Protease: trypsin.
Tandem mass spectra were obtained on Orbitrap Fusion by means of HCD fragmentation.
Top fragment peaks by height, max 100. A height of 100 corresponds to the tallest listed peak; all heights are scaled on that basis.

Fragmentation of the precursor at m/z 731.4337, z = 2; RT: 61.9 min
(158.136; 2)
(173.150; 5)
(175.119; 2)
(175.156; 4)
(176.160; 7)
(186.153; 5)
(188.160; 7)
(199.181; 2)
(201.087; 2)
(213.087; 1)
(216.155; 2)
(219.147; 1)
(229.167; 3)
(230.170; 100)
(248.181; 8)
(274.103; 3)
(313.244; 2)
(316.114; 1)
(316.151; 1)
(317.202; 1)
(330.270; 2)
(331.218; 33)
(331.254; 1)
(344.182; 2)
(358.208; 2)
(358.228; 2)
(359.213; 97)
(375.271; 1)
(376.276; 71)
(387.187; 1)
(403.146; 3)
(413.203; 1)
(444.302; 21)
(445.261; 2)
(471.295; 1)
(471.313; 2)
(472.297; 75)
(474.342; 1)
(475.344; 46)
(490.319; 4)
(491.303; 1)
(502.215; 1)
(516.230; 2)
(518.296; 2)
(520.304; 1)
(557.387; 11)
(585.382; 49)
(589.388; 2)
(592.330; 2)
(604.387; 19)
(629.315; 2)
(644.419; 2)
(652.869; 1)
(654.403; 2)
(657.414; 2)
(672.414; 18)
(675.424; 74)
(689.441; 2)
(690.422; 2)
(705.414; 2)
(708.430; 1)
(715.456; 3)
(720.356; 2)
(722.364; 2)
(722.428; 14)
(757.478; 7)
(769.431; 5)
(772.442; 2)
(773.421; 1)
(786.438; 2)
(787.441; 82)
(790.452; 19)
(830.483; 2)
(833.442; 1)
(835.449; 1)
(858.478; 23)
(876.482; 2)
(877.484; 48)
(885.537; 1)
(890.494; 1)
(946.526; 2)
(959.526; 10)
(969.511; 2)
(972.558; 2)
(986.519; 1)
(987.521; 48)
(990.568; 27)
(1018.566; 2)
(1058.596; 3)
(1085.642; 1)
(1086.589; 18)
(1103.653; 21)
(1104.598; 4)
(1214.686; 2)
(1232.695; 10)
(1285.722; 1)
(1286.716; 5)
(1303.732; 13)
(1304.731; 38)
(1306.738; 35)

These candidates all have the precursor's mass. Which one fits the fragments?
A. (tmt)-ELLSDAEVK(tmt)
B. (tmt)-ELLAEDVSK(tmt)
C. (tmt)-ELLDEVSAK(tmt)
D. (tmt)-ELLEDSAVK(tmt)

Answer: A ((tmt)-ELLSDAEVK(tmt)). Matched b and y ions by option: 16 for A, 8 for B, 8 for C and 10 for D.

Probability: 99%
Fragment assignments: 201.087 internal AE; 230.170 cleaved tag; 274.103 internal SDA; 316.114 internal DAE; 316.151 internal LSD; 331.218 a1; 359.213 b1; 376.276 y1; 387.187 internal LSDA; 403.146 internal SDAE; 444.302 a2; 472.297 b2; 475.344 y2; 557.387 a3; 585.382 b3; 604.387 y3; 644.419 a4; 654.403 b4-H2O; 657.414 y4-H2O; 672.414 b4; 675.424 y4; 722.428 parent-H2O²⁺; 769.431 b5-H2O; 772.442 y5-H2O; 773.421 y5-NH3; 787.441 b5; 790.452 y5; 830.483 a6; 858.478 b6; 877.484 y6; 959.526 a7; 969.511 b7-H2O; 972.558 y7-H2O; 987.521 b7; 990.568 y7; 1058.596 a8; 1085.642 y8-H2O; 1086.589 b8; 1103.653 y8